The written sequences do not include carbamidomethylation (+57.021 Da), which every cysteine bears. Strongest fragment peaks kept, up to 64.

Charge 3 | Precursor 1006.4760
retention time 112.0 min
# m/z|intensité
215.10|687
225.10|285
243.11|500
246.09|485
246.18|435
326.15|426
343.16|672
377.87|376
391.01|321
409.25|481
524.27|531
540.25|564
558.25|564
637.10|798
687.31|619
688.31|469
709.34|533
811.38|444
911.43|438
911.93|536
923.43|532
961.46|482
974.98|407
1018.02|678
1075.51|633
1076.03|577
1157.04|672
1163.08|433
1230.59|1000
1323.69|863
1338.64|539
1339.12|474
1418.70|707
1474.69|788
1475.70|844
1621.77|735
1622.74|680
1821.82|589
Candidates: unassigned
Precursor neutral mass: 3016.406 Da

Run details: This sample is of Mus musculus origin. The sample: material: brain tryptic digest; dose: 100 ng peptide injected. The proteins were cleaved with trypsin. These are HCD spectra acquired on Q Exactive.